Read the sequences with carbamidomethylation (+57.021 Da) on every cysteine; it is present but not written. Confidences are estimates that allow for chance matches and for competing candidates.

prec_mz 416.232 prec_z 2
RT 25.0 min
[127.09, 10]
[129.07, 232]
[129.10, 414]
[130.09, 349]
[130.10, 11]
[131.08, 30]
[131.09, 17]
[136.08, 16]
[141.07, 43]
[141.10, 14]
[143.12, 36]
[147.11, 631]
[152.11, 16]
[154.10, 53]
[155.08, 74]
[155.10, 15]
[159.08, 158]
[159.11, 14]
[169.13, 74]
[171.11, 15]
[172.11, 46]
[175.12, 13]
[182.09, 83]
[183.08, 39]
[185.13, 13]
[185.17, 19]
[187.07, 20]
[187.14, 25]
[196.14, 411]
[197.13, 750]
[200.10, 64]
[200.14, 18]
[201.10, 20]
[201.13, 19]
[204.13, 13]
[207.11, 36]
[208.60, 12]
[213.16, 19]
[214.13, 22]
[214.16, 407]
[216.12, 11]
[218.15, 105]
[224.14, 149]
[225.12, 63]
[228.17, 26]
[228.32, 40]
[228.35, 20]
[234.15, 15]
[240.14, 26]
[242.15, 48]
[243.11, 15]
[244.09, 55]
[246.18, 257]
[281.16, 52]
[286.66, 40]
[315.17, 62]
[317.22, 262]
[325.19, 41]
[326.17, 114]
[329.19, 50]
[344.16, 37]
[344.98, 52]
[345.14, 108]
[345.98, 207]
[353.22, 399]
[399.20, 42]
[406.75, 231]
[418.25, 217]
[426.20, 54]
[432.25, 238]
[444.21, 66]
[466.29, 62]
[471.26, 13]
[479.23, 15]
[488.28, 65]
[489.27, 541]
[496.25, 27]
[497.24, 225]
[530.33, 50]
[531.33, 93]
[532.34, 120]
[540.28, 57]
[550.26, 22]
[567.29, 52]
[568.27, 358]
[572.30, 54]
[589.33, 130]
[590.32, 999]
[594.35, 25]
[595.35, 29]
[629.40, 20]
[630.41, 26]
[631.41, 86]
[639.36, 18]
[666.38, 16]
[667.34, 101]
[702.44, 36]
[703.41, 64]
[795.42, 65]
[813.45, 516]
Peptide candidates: {"QLSDAVAK": 0.99}
Modified residues: none; Molecular formula: C35H62N10O13; Calculated monoisotopic mass: 830.4498 Da; Cleavages seen: 7 of 7; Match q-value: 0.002; Measured neutral mass: 830.449 Da; Peptide ends: one end was not made by the enzyme
Ions assigned: 590.32 = y6, 147.11 = y1, 129.10 = y1-H2O, 214.16 = a2, 130.09 = y1-NH3, 317.22 = y3, 497.24 = b5-H2O, 224.14 = b2-H2O, 218.15 = y2, 667.34 = b7-H2O, 444.21 = b4, 703.41 = y7, 225.12 = b2-NH3, 572.30 = y6-H2O, 426.20 = b4-H2O, 329.19 = b3, 242.15 = b2, 286.66 = y6-H2O++, 201.13 = y2-NH3, 200.14 = y2-H2O, 131.09 = y1-NH3 13C

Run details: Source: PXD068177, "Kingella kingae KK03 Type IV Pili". Origin (species): Kingella kingae PYKK081. Pili sheared from plate-grown bacteria, ultracentrifuged and ammonium sulfate precipitated; PreOmics iST in-solution LysC/trypsin digestion; nano UPLC on Orbitrap Exploris 480, data-dependent acquisition; MaxQuant search. Recorded for this sample: strain: KK03; genotype: wild type; material: purified type IV pili; medium: chocolate agar. Digested with trypsin. Instrument of acquisition: Orbitrap Exploris 480.